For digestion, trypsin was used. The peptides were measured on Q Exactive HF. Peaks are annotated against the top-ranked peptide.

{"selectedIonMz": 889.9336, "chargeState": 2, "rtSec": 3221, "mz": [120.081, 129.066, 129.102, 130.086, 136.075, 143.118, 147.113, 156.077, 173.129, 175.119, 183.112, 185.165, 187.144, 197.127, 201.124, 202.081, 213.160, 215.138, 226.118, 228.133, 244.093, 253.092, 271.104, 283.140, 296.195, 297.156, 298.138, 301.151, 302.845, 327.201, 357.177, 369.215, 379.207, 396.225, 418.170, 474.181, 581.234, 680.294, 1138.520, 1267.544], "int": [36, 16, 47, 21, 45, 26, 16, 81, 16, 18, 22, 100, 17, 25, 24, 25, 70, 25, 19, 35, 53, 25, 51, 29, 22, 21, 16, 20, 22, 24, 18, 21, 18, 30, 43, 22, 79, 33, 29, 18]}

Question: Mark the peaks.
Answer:
185.165  a2
156.077  y1
581.234  y4
213.160  b2
244.093  internal DQ
271.104  y2
136.075  immonium Y
418.170  y3
120.081  immonium F
228.133  internal LN
680.294  y5
396.225  b4-H2O
283.140  internal NSV-H2O
253.092  y2-H2O
202.081  internal NS
327.201  b3
201.124  internal VT
474.181  internal TEDQ
183.112  internal VT-H2O
301.151  internal NSV
357.177  internal DQI
173.129  internal VT-CO

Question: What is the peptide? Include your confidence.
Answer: VLNSVTEDQIVYFDH (prob. 99%)

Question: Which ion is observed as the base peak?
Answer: m/z 185.165 represents a2, namely the first 2 residues (VL), charge 1+, minus CO.

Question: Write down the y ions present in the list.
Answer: y1, y2, y3, y4 and y5.

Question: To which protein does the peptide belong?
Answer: Glucan 1,3-beta-glucosidase (IFM53868_00110, A0ABQ0ZZ86, Aspergillus udagawae), residues 614 to 628 (other genes whose proteins hold it: 7).

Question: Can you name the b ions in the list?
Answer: b2 and b3.